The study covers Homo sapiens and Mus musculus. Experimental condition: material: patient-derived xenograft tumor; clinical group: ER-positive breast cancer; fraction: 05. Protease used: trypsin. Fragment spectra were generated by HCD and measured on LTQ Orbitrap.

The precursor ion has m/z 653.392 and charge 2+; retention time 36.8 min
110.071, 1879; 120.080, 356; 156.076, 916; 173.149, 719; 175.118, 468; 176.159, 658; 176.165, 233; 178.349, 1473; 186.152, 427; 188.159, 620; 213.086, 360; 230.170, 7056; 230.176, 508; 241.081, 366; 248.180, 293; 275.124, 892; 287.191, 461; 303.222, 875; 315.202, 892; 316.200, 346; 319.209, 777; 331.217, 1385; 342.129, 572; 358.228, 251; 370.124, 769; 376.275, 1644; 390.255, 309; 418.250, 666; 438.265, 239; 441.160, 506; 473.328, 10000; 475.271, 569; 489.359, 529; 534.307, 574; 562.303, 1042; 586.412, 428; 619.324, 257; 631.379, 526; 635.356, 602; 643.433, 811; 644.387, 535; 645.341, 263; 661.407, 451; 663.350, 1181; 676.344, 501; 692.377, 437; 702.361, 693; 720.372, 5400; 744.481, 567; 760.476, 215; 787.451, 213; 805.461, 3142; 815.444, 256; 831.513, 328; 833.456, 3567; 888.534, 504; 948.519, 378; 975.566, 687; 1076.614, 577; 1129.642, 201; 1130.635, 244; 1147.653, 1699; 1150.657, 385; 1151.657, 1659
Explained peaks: y1 376.275; y2 473.328; y3 586.412; y4 643.433; y5 744.481; y6 831.513; y7 888.534; y8 975.566; b1 331.217; b2 418.250; b3 475.271; b4 562.303; b5 663.350; b6 720.372; b7 833.456; b5-H2O 645.341; b6-H2O 702.361; b7-H2O 815.444; a1 303.222; a2 390.255; a4 534.307; a5 635.356; a6 692.377; a7 805.461; p-H2O++ 644.387; tag ion 230.170
Peptide call: [+229.1629]-TSGSTGLPK[+229.1629] [high, 85%] / [+229.1629]-TSGSTGIPK[+229.1629] [very low, 10%]
The sequence fits with Ile and with Leu.
Modifications: a TMT 6/10/11-plex tag on the N-terminus and a TMT 6/10/11-plex tag on K9; Formula: C51[13C]8H102N12[15N]2O18; Calculated mass: 1304.7706 Da; Share of listed intensity explained: 66%; Backbone bonds with an ion: 8 of 8; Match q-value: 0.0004; Specificity: one end was not made by the enzyme